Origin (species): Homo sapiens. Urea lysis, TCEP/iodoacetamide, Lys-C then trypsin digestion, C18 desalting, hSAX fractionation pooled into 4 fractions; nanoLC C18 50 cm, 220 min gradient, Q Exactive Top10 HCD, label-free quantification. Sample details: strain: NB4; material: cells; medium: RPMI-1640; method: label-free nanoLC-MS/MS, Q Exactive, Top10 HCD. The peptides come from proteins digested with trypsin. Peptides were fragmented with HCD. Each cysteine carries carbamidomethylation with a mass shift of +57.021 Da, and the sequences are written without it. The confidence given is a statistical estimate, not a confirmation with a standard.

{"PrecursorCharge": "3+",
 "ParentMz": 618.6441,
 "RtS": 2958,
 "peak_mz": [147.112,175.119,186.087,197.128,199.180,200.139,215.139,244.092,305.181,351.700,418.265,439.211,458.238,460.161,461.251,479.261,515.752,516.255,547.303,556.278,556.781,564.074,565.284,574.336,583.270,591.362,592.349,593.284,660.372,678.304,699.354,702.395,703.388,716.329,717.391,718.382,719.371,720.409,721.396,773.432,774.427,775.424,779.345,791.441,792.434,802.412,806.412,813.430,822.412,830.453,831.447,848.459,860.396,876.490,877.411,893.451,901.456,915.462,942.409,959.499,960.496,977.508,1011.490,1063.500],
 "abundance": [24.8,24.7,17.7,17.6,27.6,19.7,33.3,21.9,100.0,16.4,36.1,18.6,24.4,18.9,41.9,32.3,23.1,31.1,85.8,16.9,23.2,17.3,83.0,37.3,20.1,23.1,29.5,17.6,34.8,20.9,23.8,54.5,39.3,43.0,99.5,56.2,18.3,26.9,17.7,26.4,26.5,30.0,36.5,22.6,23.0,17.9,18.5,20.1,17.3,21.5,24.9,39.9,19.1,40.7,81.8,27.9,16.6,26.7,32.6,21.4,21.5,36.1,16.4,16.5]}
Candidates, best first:
1. EIVHIQAGQ[Deamidated]CGNQIGTK (0.99)
Calculated monoisotopic mass: 1852.9101 Da; Cleavages seen: 12 of 16; Protein's organism: Homo sapiens; Measured neutral mass: 1852.910 Da; Order not shown by the fragments: E1-I2, V3-H4, N12-Q13, G15-T16
Labelled peaks:
147.112 → y1
305.181 → y3
418.265 → y4
660.372 → y6
717.391 → y7
877.411 → y8
439.211 → y8++
1063.500 → y10
806.412 → y15++
479.261 → b4
592.349 → b5
720.409 → b6
791.441 → b7
848.459 → b8
977.508 → b9
860.396 → y8-NH3
461.251 → b4-H2O
574.336 → b5-H2O
702.395 → b6-H2O
703.388 → b6-NH3
351.700 → b6-H2O++
773.432 → b7-H2O
774.427 → b7-NH3
830.453 → b8-H2O
831.447 → b8-NH3
959.499 → b9-H2O
960.496 → b9-NH3
215.139 → a2
460.161 → int. CGNQ